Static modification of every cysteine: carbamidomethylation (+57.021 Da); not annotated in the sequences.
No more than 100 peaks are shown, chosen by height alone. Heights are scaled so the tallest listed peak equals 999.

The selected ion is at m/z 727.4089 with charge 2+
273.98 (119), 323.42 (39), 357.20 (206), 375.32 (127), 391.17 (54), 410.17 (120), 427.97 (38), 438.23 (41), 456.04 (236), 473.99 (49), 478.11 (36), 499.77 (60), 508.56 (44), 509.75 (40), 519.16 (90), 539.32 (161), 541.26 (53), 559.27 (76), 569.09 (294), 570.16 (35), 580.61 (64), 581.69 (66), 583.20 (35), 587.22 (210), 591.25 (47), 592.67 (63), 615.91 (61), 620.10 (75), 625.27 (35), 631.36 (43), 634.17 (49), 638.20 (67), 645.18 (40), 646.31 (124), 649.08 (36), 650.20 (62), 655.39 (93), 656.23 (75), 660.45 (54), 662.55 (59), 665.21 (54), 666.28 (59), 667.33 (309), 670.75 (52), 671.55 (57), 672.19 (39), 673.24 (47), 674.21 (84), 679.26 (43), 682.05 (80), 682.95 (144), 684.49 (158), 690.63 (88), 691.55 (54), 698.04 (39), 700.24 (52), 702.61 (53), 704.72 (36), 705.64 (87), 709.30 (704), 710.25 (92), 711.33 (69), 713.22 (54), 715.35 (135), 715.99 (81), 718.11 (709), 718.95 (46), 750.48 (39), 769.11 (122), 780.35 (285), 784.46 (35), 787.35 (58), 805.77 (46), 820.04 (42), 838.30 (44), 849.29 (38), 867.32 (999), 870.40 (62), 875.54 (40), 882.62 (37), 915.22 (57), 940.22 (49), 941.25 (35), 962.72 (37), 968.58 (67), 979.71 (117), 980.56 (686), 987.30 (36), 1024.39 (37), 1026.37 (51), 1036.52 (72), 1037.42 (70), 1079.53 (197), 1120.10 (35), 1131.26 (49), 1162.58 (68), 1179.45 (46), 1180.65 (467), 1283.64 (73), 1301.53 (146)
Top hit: CLTVLSLQESGLK(+6) 99%
Chemical formula: C56[13C]6H110N16O21S
Intensity explained: 54%
Cleavages seen: 9 of 12
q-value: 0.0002
Protein: Filamin-B (Flnb, Q80X90)
Species: Mus musculus
Fragment matches:
410.17: y4+
539.32: y5+
667.33: y6+
780.35: y7+
867.32: y8+
980.56: y9+
1079.53: y10+
1180.65: y11+
273.98: b2+
375.32: b3+
587.22: b5+
674.21: b6+
787.35: b7+
1301.53: b12+
849.29: y8-H2O+
1162.58: y11-H2O+
357.20: b3-H2O+
456.04: b4-H2O+
569.09: b5-H2O+
1026.37: b9-H2O+
1283.64: b12-H2O+
559.27: a5+
646.31: a6+
718.11: precursor-H2O++
570.16: b5-H2O+ isotope

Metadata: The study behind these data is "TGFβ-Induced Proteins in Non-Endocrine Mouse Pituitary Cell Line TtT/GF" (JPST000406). organism=Mus musculus. Enzymatic digestion was performed using trypsin. Instrument | LTQ Orbitrap. Low-resolution MS/MS; allow 0.5 m/z on fragment masses.